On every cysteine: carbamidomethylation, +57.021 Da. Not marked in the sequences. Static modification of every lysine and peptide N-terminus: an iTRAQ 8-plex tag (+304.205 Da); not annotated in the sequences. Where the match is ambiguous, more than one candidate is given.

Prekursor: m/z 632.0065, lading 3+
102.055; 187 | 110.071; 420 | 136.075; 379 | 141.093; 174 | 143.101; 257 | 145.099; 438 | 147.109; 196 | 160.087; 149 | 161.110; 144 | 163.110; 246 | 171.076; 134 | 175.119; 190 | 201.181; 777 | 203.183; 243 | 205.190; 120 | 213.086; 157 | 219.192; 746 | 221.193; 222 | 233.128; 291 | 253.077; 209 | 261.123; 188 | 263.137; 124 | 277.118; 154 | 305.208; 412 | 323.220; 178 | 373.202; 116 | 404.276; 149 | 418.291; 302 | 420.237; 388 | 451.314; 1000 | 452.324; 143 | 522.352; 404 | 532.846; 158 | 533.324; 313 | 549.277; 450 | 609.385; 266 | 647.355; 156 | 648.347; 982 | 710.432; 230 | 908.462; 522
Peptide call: N[Deamidated]EVPYFETSAK
Posterior probability: 99%
Elemental formula: C72[13C]14H132N18[15N]2O27
Calculated mass: 1892.9981 Da
Share of listed intensity explained: 39%
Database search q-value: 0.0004
Protein match: Rab7 (D2DW56)
Protein's organism: Penaeus vannamei
Residues whose order the peaks leave open: P4-Y5, F6-E7
Peak annotations:
| m/z | ion |
|---|---|
| 102.055 | imm E |
| 136.075 | imm Y |
| 420.237 | b1 |
| 451.314 | y1 |
| 522.352 | y2 |
| 549.277 | b2 |
| 609.385 | y3 |
| 648.347 | b3 |
| 710.432 | y4 |
| 908.462 | b5 |

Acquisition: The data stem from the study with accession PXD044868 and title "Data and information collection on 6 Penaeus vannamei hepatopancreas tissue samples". Sample: Penaeus vannamei. Sample conditions: material: hepatopancreas; treatment: white spot syndrome virus infection; time: 12 h post infection. The sample was digested using trypsin. Instrument = Q Exactive HF.